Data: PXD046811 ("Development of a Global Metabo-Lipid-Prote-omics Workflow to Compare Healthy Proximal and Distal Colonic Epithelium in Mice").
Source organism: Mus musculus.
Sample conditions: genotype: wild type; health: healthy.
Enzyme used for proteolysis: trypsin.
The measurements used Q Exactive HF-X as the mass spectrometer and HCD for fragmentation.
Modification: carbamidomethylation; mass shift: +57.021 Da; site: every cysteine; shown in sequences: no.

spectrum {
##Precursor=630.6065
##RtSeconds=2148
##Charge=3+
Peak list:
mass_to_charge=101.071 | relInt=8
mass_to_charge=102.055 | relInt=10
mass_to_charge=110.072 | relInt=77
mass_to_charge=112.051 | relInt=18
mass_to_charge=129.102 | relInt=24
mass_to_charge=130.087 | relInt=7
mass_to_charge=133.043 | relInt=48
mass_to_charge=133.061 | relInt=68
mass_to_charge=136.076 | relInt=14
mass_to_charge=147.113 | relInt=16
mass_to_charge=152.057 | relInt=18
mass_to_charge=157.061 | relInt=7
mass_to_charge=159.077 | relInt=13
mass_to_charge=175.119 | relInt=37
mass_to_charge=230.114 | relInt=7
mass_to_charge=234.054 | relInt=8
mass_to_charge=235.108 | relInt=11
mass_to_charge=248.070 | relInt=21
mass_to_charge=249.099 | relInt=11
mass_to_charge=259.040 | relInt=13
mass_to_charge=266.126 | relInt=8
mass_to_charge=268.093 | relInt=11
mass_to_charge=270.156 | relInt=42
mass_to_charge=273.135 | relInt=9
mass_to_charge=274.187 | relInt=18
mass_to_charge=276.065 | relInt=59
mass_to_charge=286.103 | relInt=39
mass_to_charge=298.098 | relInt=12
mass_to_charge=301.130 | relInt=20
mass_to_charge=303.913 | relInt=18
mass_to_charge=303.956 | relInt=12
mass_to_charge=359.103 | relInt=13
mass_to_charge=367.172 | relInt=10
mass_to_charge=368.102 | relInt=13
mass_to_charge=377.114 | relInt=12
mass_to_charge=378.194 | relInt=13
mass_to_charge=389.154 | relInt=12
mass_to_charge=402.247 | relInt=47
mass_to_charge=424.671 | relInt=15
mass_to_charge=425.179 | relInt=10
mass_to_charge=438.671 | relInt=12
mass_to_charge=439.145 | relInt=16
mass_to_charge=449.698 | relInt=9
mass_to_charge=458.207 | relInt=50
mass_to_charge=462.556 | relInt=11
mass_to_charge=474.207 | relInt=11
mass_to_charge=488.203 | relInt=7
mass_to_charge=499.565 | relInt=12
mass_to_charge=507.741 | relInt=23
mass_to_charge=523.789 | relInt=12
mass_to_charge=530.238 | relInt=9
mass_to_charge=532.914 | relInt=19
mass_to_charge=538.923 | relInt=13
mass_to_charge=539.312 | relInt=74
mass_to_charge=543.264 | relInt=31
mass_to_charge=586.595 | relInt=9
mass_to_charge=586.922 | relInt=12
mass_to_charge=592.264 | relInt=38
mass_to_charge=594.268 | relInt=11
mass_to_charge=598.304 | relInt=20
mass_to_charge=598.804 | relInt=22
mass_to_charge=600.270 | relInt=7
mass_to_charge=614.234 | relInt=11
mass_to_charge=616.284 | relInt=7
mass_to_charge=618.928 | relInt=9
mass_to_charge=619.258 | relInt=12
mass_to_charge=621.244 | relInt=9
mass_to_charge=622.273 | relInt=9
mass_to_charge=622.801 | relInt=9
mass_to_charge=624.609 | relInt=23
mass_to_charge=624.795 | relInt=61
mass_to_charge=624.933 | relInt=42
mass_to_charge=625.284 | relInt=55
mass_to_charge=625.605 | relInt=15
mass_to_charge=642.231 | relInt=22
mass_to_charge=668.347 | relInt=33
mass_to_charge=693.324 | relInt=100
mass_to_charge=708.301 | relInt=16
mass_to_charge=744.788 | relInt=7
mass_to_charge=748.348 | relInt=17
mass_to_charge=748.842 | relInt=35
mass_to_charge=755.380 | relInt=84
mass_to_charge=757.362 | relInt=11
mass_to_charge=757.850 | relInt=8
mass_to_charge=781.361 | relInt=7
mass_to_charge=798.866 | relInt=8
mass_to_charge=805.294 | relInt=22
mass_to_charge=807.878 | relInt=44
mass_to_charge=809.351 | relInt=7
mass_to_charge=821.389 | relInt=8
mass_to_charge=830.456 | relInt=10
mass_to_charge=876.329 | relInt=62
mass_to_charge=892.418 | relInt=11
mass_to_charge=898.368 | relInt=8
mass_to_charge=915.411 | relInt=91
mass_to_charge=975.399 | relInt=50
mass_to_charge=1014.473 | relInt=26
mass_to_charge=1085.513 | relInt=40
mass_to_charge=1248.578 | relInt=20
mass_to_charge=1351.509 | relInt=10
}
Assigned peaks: 175.12: y1, 274.19: y2, 402.25: y3, 539.31: y4, 270.16: y4++, 668.35: y5, 755.38: y6, 378.19: y6++, 915.41: y7, 458.21: y7++, 1014.47: y8, 507.74: y8++, 1085.51: y9, 543.26: y9++, 1248.58: y10, 624.80: y10++, 693.32: y11++, 757.36: y12++, 807.88: y13++, 538.92: y13+++, 592.26: y14+++, 276.07: b2, 377.11: b3, 642.23: b5, 805.29: b6, 876.33: b7, 438.67: b7++, 975.40: b8, 488.20: b8++, 1351.51: b11, 744.79: b12++, 449.70: y7-NH3++, 616.28: y10-NH3++, 748.35: y12-H2O++, 748.84: y12-NH3++, 798.87: y13-H2O++, 359.10: b3-H2O, 248.07: a2, 614.23: a5, 624.61: p-H2O+++, 624.93: p-NH3+++, 230.11: internal-TQ, 235.11: internal-YA, 266.13: internal-QH, 273.14: internal-HY-CO, 301.13: internal-HY, 367.17: internal-TQH, 530.24: internal-TQHY, 101.07: immonium Q, 102.06: immonium E, 110.07: immonium H, 133.04: immonium C(cam), 136.08: immonium Y
Rank 1: DCTQHYAVCSEHQVR
ID confidence: 99%
Modified residues: only the fixed ones; Monoisotopic mass: 1888.7945 Da; Protein: Thioredoxin domain-containing protein 5 (Txndc5, Q91W90); Residues: 232-246; Specificity: one end was not made by the enzyme; Residues whose order the peaks leave open: none